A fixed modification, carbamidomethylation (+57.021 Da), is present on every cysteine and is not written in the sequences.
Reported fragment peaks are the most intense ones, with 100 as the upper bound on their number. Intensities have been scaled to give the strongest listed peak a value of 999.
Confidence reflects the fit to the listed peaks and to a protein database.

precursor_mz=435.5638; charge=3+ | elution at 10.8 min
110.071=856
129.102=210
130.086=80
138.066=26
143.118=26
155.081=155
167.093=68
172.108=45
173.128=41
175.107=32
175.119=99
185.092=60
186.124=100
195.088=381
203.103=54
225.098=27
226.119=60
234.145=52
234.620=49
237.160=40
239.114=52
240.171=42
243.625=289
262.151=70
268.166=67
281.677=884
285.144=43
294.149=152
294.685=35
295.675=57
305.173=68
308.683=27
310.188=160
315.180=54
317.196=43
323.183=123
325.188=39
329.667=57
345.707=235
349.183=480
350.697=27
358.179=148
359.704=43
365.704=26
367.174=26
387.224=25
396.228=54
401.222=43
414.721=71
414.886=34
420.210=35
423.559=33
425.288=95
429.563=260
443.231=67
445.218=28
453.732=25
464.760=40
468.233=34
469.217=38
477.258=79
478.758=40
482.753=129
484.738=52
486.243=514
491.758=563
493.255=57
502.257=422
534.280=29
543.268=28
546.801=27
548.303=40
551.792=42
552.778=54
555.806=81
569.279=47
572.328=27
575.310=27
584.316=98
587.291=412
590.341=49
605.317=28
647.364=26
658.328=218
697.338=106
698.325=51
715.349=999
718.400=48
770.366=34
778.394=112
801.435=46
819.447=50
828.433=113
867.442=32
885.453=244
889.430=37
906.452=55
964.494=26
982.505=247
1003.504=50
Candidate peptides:
#1 HGKPGIGATHSSR	secure
Residues the ladder does not order: none
Assigned peaks:
- 175.119: y1
- 262.151: y2
- 349.183: y3
- 486.243: y4
- 243.625: y4²⁺
- 587.291: y5
- 294.149: y5²⁺
- 658.328: y6
- 329.667: y6²⁺
- 715.349: y7
- 358.179: y7²⁺
- 828.433: y8
- 414.721: y8²⁺
- 885.453: y9
- 443.231: y9²⁺
- 982.505: y10
- 491.758: y10²⁺
- 555.806: y11²⁺
- 584.316: y12²⁺
- 195.088: b2
- 323.183: b3
- 477.258: b5
- 590.341: b6
- 295.675: b6²⁺
- 647.364: b7
- 718.400: b8
- 359.704: b8²⁺
- 819.447: b9
- 478.758: b10²⁺
- 468.233: y4-H2O
- 469.217: y4-NH3
- 234.620: y4-H2O²⁺
- 569.279: y5-H2O
- 285.144: y5-H2O²⁺
- 697.338: y7-H2O
- 698.325: y7-NH3
- 867.442: y9-H2O
- 964.494: y10-H2O
- 482.753: y10-H2O²⁺
- 546.801: y11-H2O²⁺
- 575.310: y12-H2O²⁺
- 305.173: b3-H2O
- 572.328: b6-H2O
- 315.180: b7-H2O²⁺
- 350.697: b8-H2O²⁺
- 801.435: b9-H2O
- 401.222: b9-H2O²⁺
- 167.093: a2
- 429.563: parent-H2O³⁺
- 155.081: internal PG
- 186.124: internal GK
- 225.098: internal HS
- 239.114: internal TH
- 268.166: internal PGI
- 325.188: internal PGIG
- 367.174: internal GATH
- 396.228: internal PGIGA
- 110.071: H immonium

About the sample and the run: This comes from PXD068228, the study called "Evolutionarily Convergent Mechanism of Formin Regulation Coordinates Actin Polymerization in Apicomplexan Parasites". The sample analysed here came from Toxoplasma gondii ME49. The study asks how formin 1 (FRM1) in Toxoplasma gondii is positioned at the parasite apex and regulated during the switch from intracellular replication to motility. Proteins bound to beads, likely co-purifying with FRM1, were identified by mass spectrometry; this revealed a complex with a protein methyltransferase. Conditions of this sample: strain: ME49; extract: in-gel tryptic digest. The digestion used trypsin. The experiment used Orbitrap Eclipse as its mass spectrometer.